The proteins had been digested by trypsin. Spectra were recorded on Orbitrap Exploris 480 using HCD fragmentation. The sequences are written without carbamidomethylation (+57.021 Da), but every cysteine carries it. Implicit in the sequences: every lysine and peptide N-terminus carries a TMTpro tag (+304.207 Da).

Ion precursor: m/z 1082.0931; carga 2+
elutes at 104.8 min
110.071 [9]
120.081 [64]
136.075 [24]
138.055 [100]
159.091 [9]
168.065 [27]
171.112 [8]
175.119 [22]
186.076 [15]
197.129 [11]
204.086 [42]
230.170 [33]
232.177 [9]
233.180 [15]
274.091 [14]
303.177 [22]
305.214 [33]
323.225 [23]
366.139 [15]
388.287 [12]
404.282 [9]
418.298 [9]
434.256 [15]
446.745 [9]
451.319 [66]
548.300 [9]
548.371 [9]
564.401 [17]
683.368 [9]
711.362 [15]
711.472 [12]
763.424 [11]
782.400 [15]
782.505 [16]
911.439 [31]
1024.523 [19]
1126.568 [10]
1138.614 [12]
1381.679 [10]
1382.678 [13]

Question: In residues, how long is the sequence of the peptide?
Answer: Length: 13 residues.

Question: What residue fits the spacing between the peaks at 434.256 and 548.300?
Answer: Difference 114.044, in line with asparagine (N) (residue mass 114.043).

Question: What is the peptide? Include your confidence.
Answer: ENYAELLEDAFLK (0.99)

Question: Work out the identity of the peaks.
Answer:
Imm-F 120.08
Imm-Y 136.08
tag ion 305.21
b1 434.26
y1 451.32
b2 548.30
y2 564.40
a3 683.37
b3 711.36
y3 711.47
b4 782.40
y4 782.51
b5 911.44
b6 1024.52
b9 1381.68
b9 iso1 1382.68

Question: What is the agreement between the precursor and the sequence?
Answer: Taking 1082.0951 as the calculated m/z, the error equals -1.8 ppm.

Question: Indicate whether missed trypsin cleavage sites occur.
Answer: Zero.